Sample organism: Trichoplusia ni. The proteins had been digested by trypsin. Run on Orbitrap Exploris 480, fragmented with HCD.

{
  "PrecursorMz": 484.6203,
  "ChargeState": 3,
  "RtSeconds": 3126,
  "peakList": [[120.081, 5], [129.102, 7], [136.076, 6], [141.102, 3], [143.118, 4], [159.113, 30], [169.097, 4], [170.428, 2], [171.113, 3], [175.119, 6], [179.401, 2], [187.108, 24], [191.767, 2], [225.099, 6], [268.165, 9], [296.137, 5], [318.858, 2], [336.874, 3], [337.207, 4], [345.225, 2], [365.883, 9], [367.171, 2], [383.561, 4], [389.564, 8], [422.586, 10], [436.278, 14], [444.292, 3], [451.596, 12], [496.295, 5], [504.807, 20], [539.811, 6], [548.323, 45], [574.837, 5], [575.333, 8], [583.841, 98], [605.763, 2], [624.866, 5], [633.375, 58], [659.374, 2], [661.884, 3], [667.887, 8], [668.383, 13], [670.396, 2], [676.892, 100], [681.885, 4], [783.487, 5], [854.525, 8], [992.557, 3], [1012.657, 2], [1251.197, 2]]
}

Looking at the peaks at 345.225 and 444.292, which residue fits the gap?
The difference is 99.067, which corresponds to valine (V), residue mass 99.068.

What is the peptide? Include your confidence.
VSVASHAISRVIGR
Chance of being right: 99%
Lower-ranked matches: none close

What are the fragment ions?
143.118  int(VA-28)
159.113  a2
169.097  b2-18
171.113  int(VA)
175.119  y1
187.108  b2
225.099  int(SH)
268.165  b3-18
296.137  int(ASH)
345.225  y3
367.171  int(ASHA)
389.564  y11(3+)
422.586  y12(3+)
436.278  y8(2+)
444.292  y4
451.596  y13(3+)
496.295  y9-17(2+)
504.807  y9(2+)
539.811  y10-17(2+)
548.323  y10(2+)
574.837  y11-18(2+)
575.333  y11-17(2+)
583.841  y11(2+)
624.866  y12-17(2+)
633.375  y12(2+)
667.887  y13-18(2+)
668.383  y13-17(2+)
670.396  y6-17
676.892  y13(2+)
783.487  y7-17
854.525  y8-17